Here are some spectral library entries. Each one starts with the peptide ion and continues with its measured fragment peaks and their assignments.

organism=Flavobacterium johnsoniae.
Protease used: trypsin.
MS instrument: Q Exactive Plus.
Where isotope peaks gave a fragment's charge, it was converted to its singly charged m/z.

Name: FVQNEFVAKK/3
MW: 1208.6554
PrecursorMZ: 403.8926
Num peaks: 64
84.045 10 imm. E-H2O
84.081 34 imm. K-NH3
85.011 13
86.097 58
91.055 10
92.017 19
101.071 4 imm. Q
102.055 5 imm. E
110.072 15
115.087 3
116.071 5
119.049 11
120.081 100 imm. F
125.072 3
129.018 4
129.102 55 y1-H2O
130.087 22 y1-NH3
136.076 90
147.044 8
147.113 22 y1
157.013 7
157.134 5
175.120 5
176.020 18
178.053 23
185.080 13
185.129 4
200.139 5
210.024 8
213.087 5
219.149 25 a2
223.064 5
226.082 4
235.107 4
247.143 4 b2
253.094 6
259.152 4
262.151 3
275.207 3 y2
294.180 5
299.061 4
314.482 3
322.187 8
340.821 3
346.245 11 y3
350.145 3
355.121 7
364.126 9
364.810 4
380.664 5
420.992 18
441.248 3
445.171 3
445.314 8 y4
453.682 3
461.562 5
468.686 3
473.260 7 y8-H2O++
556.274 5
592.377 3 y5
618.284 3 b5
623.279 9
694.327 4
946.507 18 y8-NH3
Estimated confidence: 99%

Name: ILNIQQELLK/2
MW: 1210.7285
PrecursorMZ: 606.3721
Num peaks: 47
84.045 4 imm. E-H2O
84.081 9 imm. K-NH3
85.218 3
86.097 100 imm. L/I
87.056 8 imm. N
110.071 5
112.076 5
120.081 14
129.102 12 y1-H2O
130.087 3 y1-NH3
136.076 9
147.113 10 y1
149.045 3
159.092 4
167.056 5
172.072 3
199.180 29 a2
200.139 8 LN-CO internal
201.123 3
221.085 4
225.043 21
227.175 13 b2
228.133 11 LN internal
239.095 18
268.105 3
268.130 7
299.061 11
305.182 3
311.171 5
341.218 10 b3
363.772 3
364.185 3
406.016 3
468.829 3
477.244 4
600.810 3
630.389 3 y5
650.147 3
680.363 5
741.422 4 y6-NH3
758.443 5 y6
759.435 3
839.447 3 b7
871.519 11 y7
985.564 37 y8
1098.643 9 y9
1106.335 3
Estimated confidence: 99%

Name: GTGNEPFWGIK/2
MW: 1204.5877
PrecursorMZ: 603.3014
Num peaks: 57
84.045 6 imm. E-H2O
84.081 20 imm. K-NH3
86.060 5
86.097 87 imm. L/I
87.055 4 imm. N
99.077 4
101.072 4
102.056 6 imm. E
104.111 3
110.072 9
110.097 3
113.071 10
114.796 3
115.087 6
120.081 26 imm. F
123.264 4
127.050 4
129.102 21 y1-H2O
130.086 11 y1-NH3
131.081 16 a2
136.076 57
141.066 9 b2-H2O
143.117 5
147.113 32 y1
159.076 13 b2
159.091 7 imm. W
162.088 6
171.149 6
172.071 7 GN internal
175.143 6
183.055 22
187.145 9
198.087 9 b3-H2O
199.181 6
215.139 12
216.099 8 b3
245.127 4 PF internal
254.116 3
284.086 4
299.138 11
313.112 4 b4-NH3
317.218 10 y3
447.255 29
460.173 5
480.258 7
488.234 8
503.299 20 y4
521.370 4
601.303 4
629.303 100
633.990 4
653.848 4
747.417 81 y6
790.381 9
959.986 4
995.355 4
1047.521 9 y9
Estimated confidence: 99%